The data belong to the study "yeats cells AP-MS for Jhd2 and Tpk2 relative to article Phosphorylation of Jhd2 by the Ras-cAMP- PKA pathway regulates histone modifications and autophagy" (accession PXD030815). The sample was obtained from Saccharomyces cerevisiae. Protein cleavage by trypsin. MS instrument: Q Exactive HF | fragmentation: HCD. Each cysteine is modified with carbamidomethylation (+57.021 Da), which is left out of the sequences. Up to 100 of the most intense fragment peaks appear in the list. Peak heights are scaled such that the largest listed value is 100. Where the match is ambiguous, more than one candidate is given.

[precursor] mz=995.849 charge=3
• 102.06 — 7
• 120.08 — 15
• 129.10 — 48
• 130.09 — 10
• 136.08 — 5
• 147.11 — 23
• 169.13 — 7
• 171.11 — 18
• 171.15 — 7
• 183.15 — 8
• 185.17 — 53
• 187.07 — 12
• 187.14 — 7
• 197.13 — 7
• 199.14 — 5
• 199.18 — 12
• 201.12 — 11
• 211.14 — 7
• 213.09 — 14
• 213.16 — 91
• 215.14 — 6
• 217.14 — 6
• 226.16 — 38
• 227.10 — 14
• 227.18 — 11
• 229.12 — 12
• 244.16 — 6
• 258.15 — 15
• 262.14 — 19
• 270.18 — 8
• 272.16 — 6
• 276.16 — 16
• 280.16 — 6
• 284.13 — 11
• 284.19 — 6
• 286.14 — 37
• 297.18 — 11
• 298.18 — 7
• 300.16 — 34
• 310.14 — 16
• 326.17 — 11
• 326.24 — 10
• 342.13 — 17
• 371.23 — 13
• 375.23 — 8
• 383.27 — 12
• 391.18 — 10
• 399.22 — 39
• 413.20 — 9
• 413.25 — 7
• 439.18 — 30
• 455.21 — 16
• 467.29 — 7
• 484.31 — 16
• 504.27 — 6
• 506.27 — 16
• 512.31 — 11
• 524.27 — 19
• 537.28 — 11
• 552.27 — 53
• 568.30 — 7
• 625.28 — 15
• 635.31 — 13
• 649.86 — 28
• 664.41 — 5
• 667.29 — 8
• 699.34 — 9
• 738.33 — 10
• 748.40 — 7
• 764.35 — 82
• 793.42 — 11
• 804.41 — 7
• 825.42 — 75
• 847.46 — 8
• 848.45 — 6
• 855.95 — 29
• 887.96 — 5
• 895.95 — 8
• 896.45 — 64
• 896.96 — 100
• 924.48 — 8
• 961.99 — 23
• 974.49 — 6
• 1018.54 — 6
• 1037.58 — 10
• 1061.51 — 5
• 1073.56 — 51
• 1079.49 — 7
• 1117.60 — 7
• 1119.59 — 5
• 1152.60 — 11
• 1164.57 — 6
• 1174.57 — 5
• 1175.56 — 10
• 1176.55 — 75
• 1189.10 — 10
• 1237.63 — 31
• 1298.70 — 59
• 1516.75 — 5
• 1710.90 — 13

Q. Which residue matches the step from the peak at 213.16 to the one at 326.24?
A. Measured gap 113.08 versus residue mass 113.08: a match to leucine or isoleucine (L/I).

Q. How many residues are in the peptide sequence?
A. Residue count: 27.

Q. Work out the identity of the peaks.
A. 147.11 [y1 +K], 262.14 [y2 +D], 375.23 [y3 +I], 506.27 [y4 +M], 635.31 [y5 +E], 748.40 [y6 +I], 847.46 [y7 +V], 1073.56 [y9 +PE], 537.28 [y9(2+)], 1298.70 [y11 +PK], 649.86 [y11(2+)], 1710.90 [y15], 855.95 [y15(2+)], 961.99 [y17(2+) +PD], 1018.54 [y18(2+) +L], 1189.10 [y21(2+) +PDE], 1237.63 [y22(2+) +P], 213.16 [b2 +VL], 326.24 [b3 +I], 383.27 [b4 +G], 512.31 [b5 +E], 1119.59 [b21(2+)], 129.10 [y1-H2O], 130.09 [y1-NH3], 185.17 [a2], 484.31 [a5], 280.16 [int. PLS-H2O], 284.13 [int. GEP], 298.18 [int. PLS], 300.16 [int. IGE], 310.14 [int. PPD], 326.17 [int. LPD], 342.13 [int. PDE], 413.20 [int. DPLS], 439.18 [int. EPPD], 455.21 [int. PDEL], 552.27 [int. PPDEL], 568.30 [int. PEVIE], 625.28 [int. PDPLSD], 699.34 [int. PEVIEM], 102.06 [imm. E]

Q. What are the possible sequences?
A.
* VLIGEPPDELPDPLSDPKPEVIEMIDK	0.99